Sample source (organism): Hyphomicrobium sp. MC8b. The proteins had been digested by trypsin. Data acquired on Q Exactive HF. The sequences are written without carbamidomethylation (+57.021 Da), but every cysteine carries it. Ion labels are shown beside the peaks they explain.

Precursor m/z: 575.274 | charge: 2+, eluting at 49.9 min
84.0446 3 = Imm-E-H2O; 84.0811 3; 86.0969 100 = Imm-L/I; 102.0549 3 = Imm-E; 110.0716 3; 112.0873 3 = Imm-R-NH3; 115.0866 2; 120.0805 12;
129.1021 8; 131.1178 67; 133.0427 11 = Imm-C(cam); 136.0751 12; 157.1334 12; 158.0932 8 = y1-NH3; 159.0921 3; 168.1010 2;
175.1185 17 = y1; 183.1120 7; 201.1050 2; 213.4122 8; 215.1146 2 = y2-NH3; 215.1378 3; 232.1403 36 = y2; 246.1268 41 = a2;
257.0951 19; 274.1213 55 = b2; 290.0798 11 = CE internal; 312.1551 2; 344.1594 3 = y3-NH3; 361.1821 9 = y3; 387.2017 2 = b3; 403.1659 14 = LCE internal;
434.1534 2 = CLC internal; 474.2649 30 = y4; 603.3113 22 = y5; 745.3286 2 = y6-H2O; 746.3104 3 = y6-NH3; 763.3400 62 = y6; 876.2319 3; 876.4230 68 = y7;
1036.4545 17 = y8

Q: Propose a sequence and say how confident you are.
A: LCLCEIEGR
Estimated confidence: 0.99